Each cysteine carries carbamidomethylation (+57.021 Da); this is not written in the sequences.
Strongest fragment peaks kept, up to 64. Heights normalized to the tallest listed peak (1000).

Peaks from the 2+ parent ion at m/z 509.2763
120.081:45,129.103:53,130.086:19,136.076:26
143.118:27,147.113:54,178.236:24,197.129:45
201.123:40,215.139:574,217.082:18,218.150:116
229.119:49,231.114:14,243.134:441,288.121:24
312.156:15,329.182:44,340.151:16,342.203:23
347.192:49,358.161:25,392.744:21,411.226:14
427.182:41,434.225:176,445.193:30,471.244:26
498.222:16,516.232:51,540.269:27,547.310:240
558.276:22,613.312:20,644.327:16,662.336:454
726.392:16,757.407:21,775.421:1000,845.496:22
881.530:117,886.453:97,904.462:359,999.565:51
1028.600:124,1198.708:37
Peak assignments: 147.113 is y1 +K; 218.150 is y2 +A; 347.192 is y3 +E; 434.225 is y4 +S; 547.310 is y5 +L; 662.336 is y6 +D; 775.421 is y7 +I; 904.462 is y8 +E; 243.134 is b2 +LE; 471.244 is b4 +ID; 129.103 is y1-H2O; 130.086 is y1-NH3; 201.123 is y2-NH3; 329.182 is y3-H2O; 644.327 is y6-H2O; 757.407 is y7-H2O; 886.453 is y8-H2O; 215.139 is a2; 217.082 is int. SE; 229.119 is int. ID; 288.121 is int. SEA; 340.151 is int. EID-H2O; 342.203 is int. IDL; 358.161 is int. EID; 445.193 is int. DLSE
Call: LEIDLSEAK
Match probability: 99%
PTMs: none | Chemical formula: C44H76N10O17 | Calculated mass: 1016.5390 Da | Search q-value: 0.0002 | Protein: Large ribosomal subunit protein mL38 (LOC113497271, A0A7E5VW88) | Residues: 93-101 | Residues the ladder does not order: none

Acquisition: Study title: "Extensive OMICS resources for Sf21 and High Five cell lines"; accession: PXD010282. Species listed for the study: Spodoptera frugiperda and Trichoplusia ni. Conditions of this sample: strain: High Five; material: cells; extract: tryptic peptides, high pH reversed-phase prefractionated; method: MaxQuant Andromeda peak list, HCD FTMS. Proteolysis was carried out with trypsin. Fragment peaks have been charge-reduced to 1+ wherever their charge could be determined.